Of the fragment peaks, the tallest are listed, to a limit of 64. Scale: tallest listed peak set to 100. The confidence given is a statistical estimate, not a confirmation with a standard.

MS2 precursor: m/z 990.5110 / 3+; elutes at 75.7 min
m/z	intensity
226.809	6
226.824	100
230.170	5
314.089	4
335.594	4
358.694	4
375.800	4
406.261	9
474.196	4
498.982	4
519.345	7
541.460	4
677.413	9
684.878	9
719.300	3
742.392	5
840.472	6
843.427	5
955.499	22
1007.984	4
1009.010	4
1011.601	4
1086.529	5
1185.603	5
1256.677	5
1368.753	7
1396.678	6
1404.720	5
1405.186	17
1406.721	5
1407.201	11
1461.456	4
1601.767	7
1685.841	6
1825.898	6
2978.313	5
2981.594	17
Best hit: (+304.21)-TISAYDMVVSDDIYGK(+304.21)EQNGR
Certainty: 99%
Lower-ranked matches: none close
Formula: C116[13C]14H207N29[15N]4O43S
Monoisotopic mass: 2968.5097 Da
Error: +0.5 ppm
Explained intensity: 30%
Cleavages seen: 10 of 20
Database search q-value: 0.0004
Source protein: Nicotinate-nucleotide adenylyltransferase (Bd2547, Q6MK64)
Organism: Bdellovibrio bacteriovorus
Order taken from the database: S3-A4, S10-D11, I13-R21
Assignments:
b6 955.499
b1 406.261
y9(2+) 684.878
b4 677.413
b2 519.345
b12 1601.767
y9 1368.753
b5 840.472
y12 1685.841
y12(2+) 843.427
y10(2+) 742.392
b7 1086.529
b8 1185.603

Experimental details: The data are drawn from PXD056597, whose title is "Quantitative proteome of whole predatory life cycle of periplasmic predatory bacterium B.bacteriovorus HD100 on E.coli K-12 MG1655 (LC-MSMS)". The analysed material came from Bdellovibrio bacteriovorus HD100. Conditions of this sample: strain: HD100 and K-12 MG1655; material: cell pellet; genotype: wild type; medium: Ca/HEPES buffer. Enzymatic digestion was performed using trypsin. Mass spectrometer: Orbitrap Fusion Lumos.